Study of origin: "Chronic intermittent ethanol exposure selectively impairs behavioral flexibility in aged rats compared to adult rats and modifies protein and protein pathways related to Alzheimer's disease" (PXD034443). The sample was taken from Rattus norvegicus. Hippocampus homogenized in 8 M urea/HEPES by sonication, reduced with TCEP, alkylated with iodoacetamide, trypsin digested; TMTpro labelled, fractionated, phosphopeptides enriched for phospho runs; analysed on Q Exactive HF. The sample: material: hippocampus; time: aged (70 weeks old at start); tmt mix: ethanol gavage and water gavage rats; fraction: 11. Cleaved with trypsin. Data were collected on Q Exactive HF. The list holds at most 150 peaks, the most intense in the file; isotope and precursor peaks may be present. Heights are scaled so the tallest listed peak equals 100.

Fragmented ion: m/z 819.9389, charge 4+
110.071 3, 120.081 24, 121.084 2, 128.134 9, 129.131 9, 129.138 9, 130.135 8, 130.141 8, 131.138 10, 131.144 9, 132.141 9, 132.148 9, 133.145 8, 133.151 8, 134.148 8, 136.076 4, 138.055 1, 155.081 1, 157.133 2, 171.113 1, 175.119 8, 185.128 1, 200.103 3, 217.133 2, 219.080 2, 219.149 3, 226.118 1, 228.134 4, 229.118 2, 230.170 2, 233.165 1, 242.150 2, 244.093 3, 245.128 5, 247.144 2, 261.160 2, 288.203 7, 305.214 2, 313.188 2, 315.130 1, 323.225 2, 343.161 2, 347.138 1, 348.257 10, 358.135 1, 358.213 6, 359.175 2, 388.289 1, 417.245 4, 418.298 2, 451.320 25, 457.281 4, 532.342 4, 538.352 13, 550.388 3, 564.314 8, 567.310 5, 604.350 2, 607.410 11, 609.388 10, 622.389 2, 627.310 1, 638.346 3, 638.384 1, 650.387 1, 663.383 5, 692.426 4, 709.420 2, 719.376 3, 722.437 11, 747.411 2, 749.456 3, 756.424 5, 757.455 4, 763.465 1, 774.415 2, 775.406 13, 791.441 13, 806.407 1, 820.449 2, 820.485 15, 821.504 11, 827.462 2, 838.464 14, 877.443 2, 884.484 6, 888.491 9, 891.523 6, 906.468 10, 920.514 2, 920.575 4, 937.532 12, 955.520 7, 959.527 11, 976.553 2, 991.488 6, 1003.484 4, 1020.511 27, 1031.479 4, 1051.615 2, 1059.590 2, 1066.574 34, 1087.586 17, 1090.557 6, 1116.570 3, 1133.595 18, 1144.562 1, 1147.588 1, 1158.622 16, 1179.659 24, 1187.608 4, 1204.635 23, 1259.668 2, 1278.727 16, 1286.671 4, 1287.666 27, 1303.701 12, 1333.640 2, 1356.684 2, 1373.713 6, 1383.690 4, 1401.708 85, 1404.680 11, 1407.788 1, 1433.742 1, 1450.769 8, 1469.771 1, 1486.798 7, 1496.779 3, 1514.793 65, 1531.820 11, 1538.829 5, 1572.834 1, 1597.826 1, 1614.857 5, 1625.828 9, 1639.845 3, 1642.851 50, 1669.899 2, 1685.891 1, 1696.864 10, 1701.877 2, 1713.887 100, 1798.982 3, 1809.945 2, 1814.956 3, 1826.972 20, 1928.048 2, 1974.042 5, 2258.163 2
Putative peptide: [+304.2071]-FDAHLAQAENLQALFVALNDQVFEIR, 0.99
Modifications: a TMTpro tag on the N-terminus
Formula: C143[13C]7H231N37[15N]2O43
Calculated monoisotopic mass: 3275.7264 Da
Precursor mass error: +0.0 ppm
Matched intensity: 68%
Cleavages seen: 24 of 25
From protein: Serine/threonine-protein kinase mTOR (Mtor, P42346)
Protein positions: 683-708
Protein's organism: Rattus norvegicus
Precursor neutral mass: 3275.726 Da
Residues the ladder does not order: F1-D2
Annotated peaks: 175.119 -> y1 | 288.203 -> y2 | 417.245 -> y3 | 564.314 -> y4 | 663.383 -> y5 | 791.441 -> y6 | 906.468 -> y7 | 1020.511 -> y8 | 1133.595 -> y9 | 1204.635 -> y10 | 1303.701 -> y11 | 1450.769 -> y12 | 567.310 -> b2 | 638.346 -> b3 | 775.406 -> b4 | 888.491 -> b5 | 959.527 -> b6 | 1087.586 -> b7 | 1158.622 -> b8 | 1287.666 -> b9 | 1401.708 -> b10 | 1514.793 -> b11 | 1642.851 -> b12 | 1713.887 -> b13 | 1826.972 -> b14 | 1974.042 -> b15 | 774.415 -> y6-NH3 | 1003.484 -> y8-NH3 | 1116.570 -> y9-NH3 | 1187.608 -> y10-NH3 | 1286.671 -> y11-NH3 | 1433.742 -> y12-NH3 | 1383.690 -> b10-H2O | 1496.779 -> b11-H2O | 1625.828 -> b12-NH3 | 1696.864 -> b13-NH3 | 1809.945 -> b14-NH3 | 747.411 -> a4 | 1059.590 -> a7 | 1259.668 -> a9 | 1373.713 -> a10 | 1486.798 -> a11 | 1614.857 -> a12 | 1685.891 -> a13 | 1798.982 -> a14 | 157.133 -> internal LA-CO | 171.113 -> internal VA | 185.128 -> internal LA | 200.103 -> internal AQ | 219.149 -> internal FV-CO | 228.134 -> internal NL | 233.165 -> internal LF-CO | 242.150 -> internal LQ | 244.093 -> internal EN | 247.144 -> internal FV | 261.160 -> internal LF | 313.188 -> internal LAQ | 315.130 -> internal AEN | 343.161 -> internal LND | 358.135 -> internal NDQ | 110.071 -> imm H | 120.081 -> imm F | 305.214 -> whole tag | 128.134 -> tag reporter | 129.131 -> tag reporter | 129.138 -> tag reporter | 130.135 -> tag reporter | 130.141 -> tag reporter | 131.138 -> tag reporter | 131.144 -> tag reporter | 132.141 -> tag reporter | 132.148 -> tag reporter | 133.145 -> tag reporter | 133.151 -> tag reporter | 134.148 -> tag reporter | 121.084 -> imm F isotope
Further peaks fit a co-eluting peptide: [+304.2071]-LGFSEVELVQMVVDGVK[+304.2071], charge 3, m/z 819.80; its peaks: 451.320 -> y1 | 550.388 -> y2 | 607.410 -> y3 | 622.389 -> b3 | 709.420 -> b4 | 722.437 -> y4 | 821.504 -> y5 | 838.464 -> b5 | 920.575 -> y6 | 937.532 -> b6 | 1051.615 -> y7 | 1066.574 -> b7 | 1179.659 -> b8 | 1278.727 -> b9